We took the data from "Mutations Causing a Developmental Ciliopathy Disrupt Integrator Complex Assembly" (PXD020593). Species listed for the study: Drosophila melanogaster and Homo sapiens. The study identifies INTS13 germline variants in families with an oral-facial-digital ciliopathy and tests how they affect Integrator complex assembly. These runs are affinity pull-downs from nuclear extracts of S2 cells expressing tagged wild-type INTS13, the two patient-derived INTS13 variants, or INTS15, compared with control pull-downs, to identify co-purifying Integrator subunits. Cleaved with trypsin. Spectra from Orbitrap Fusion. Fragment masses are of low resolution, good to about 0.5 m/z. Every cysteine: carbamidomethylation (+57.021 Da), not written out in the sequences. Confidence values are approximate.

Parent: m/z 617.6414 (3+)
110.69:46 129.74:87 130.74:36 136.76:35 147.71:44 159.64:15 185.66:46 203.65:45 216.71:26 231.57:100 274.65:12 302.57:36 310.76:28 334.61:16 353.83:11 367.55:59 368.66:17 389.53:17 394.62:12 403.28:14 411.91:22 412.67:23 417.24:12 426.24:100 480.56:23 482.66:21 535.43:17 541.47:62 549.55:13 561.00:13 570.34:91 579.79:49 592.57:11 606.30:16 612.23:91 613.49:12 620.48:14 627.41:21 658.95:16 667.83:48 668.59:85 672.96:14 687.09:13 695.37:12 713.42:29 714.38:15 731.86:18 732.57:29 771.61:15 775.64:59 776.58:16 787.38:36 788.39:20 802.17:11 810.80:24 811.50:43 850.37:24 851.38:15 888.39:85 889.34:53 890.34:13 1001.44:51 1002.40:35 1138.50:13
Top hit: DDASKPVHLTCFIGYK
Reliability: firm
Alternative assignments: -
Modifications: only the fixed ones
Matched intensity: 30%
Cleavages seen: 11 of 15
Precursor neutral mass: 1849.902 Da
Peak annotations:
- y7+, 888.39
- y13++, 775.64
- y7+ M+1, 889.34
- y8+, 1001.44
- y11++, 667.83
- y6+, 787.38
- y8+ M+1, 1002.40
- b7+, 713.42
- b8+, 850.37
- y14++, 810.80
- y4+, 480.56
- y5+, 627.41
- y6+ M+1, 788.39
- y12++, 731.86
- y11-H2O++, 658.95
- b7+ M+1, 714.38
- b14++, 771.61
- b8+ M+1, 851.38
- y9-H2O++, 561.00
- y9+, 1138.50
- b7-H2O+, 695.37
- y14-H2O++, 802.17